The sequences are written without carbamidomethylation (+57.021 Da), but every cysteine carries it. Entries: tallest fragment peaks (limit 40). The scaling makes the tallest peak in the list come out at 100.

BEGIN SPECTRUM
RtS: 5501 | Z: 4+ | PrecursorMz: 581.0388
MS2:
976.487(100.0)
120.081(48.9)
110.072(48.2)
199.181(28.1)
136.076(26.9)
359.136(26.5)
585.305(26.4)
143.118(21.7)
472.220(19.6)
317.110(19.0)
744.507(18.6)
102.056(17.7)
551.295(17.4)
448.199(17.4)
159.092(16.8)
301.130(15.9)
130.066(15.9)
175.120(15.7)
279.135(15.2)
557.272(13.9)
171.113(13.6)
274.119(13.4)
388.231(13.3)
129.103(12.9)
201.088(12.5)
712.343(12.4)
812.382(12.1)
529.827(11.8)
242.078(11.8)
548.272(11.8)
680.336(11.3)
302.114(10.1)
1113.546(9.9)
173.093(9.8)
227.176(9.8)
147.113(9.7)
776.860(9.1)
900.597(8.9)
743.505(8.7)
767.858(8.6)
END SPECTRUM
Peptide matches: {"LIDWGLAEFYHPAQEYNVR": "near certain, 99%"}
Modifications: none
Mass error: -0.7 ppm
Cleavages seen: 11 of 18
Taxon: Homo sapiens
Precursor neutral mass: 2320.126 Da
Residues whose order the peaks leave open: D3-G5, F9-Y10, P12-Q14, N17-V18
Annotation:
* 102.06 = E immonium
* 110.07 = H immonium
* 120.08 = F immonium
* 136.08 = Y immonium
* 143.12 = int. GL-CO
* 159.09 = W immonium
* 171.11 = int. GL
* 173.09 = int. AE-CO
* 175.12 = y1+
* 199.18 = a2+
* 201.09 = int. AE
* 227.18 = b2+
* 274.12 = int. DW-CO
* 301.13 = int. YH
* 302.11 = int. DW
* 359.14 = int. DWG
* 388.23 = y3+
* 448.20 = int. FYH
* 472.22 = int. IDWG
* 548.27 = y9-H2O++
* 551.30 = y4+
* 557.27 = y9++
* 585.31 = b5+
* 680.34 = y5+
* 712.34 = y11++
* 767.86 = y12-H2O++
* 776.86 = y12++
* 812.38 = y13++
* 976.49 = y8+
* 1113.55 = y9+

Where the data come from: Origin (species): Homo sapiens. Cleaved with trypsin. Peptides were fragmented with HCD.